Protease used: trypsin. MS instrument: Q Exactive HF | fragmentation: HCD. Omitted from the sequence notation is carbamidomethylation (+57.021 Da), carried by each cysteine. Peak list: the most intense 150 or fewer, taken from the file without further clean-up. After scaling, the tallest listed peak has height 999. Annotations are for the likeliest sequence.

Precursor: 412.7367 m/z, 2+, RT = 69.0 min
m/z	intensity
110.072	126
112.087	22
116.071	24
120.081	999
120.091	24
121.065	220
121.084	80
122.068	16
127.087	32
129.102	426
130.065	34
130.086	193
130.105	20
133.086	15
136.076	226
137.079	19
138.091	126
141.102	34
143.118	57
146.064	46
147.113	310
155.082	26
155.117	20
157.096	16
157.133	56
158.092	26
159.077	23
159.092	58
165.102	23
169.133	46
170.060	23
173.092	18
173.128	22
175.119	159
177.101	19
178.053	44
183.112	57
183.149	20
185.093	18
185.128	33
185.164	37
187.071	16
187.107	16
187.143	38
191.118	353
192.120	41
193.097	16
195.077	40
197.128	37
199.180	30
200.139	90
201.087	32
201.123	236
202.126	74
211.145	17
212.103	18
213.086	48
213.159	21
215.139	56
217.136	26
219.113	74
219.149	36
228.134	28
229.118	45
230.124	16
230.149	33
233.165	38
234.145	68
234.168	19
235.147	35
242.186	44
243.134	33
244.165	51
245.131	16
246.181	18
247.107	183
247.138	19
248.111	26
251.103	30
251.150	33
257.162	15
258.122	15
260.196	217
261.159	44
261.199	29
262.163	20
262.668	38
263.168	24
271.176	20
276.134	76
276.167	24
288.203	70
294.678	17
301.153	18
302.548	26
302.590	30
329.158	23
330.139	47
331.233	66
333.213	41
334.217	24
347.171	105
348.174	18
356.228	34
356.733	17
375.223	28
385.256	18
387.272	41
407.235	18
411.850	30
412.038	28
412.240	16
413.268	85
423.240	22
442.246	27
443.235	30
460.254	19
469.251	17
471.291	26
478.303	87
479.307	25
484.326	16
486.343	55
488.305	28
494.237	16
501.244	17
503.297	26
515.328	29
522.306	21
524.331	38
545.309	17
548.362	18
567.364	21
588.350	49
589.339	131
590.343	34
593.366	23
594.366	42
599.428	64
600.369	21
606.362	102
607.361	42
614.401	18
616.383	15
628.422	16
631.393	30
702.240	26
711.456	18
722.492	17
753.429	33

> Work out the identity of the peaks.
imm(F) 120.081, imm(F) 13C 121.084, y_1-H2O 129.102, y_1-NH3 130.086, y_1-H2O 13C 130.105, y_1 147.113, a_2 191.118, a_2 13C 192.120, b_2 219.113, y_2-H2O 242.186, y_2 260.196, y_2 13C 261.199, b_3-H2O 329.158, y_3 331.233, b_3 347.171, b_3 13C 348.174, internal-QFAL 460.254, y_4 478.303, y_4 13C 479.307, b_4 494.237, y_5-NH3 589.339, y_5-NH3 13C 590.343, y_5 606.362, y_5 13C 607.361, y_6 753.429

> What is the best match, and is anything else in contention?
AFQFALK (0.99)

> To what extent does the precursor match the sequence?
m/z calculated: 412.7369. Resulting error: -0.5 ppm.

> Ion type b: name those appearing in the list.
b2, b3 and b4.

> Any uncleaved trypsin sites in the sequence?
There are none.

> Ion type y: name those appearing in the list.
y1, y2, y3, y4, y5 and y6.